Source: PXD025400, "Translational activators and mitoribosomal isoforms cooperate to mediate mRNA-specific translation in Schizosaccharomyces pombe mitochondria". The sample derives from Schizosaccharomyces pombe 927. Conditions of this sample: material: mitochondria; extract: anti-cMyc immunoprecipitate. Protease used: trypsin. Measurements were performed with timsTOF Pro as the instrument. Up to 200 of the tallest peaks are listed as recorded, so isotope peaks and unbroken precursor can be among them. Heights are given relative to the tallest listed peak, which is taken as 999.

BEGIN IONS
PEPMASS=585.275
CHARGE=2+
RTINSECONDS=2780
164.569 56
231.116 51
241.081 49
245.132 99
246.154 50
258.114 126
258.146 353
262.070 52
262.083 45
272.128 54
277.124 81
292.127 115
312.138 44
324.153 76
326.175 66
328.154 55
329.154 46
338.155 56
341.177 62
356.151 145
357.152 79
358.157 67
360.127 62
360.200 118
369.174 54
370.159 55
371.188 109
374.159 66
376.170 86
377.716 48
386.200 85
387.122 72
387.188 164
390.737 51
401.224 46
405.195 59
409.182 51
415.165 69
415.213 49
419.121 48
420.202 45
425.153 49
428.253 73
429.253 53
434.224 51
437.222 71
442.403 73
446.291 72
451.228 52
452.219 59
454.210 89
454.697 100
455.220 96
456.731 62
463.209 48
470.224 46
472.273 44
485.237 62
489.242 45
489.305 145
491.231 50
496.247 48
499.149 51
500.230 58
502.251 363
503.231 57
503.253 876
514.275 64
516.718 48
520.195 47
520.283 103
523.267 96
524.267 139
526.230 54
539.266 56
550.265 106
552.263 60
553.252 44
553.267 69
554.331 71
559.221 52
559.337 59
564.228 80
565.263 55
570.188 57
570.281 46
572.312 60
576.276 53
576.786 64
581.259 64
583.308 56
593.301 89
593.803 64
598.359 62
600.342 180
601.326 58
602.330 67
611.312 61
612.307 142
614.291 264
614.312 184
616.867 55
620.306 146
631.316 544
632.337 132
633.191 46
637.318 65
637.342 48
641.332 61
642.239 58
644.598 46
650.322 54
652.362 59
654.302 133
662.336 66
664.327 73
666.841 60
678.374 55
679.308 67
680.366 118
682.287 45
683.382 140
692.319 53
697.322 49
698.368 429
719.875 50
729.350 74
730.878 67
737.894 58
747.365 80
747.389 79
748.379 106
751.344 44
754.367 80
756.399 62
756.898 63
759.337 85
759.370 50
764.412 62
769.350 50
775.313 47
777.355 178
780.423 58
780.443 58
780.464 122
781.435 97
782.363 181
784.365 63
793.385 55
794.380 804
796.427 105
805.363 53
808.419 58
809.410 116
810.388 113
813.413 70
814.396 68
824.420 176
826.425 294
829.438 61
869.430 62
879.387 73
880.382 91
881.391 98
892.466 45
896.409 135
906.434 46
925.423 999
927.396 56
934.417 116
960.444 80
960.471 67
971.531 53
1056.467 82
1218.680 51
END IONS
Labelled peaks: 503.25 = y4, 631.32 = y5, 794.38 = y6, 925.42 = y7, 463.21 = y7^2, 1056.47 = y8, 245.13 = b2, 376.17 = b3, 485.24 = y4-H2O, 614.29 = y5-NH3, 777.36 = y6-NH3, 454.21 = y7-H2O^2, 454.70 = y7-NH3^2, 576.28 = parent-H2O^2
Putative peptide: LMMYQAQER [0.99]
PTMs: none | Bonds covered: 5 of 8 | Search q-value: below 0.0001 | Source protein: Chromatin structure-remodeling complex subunit rsc9 (rsc9, Q9P7W8) | Protein positions: 480-488 | Organism: Schizosaccharomyces pombe | Observed mass: 1168.535 Da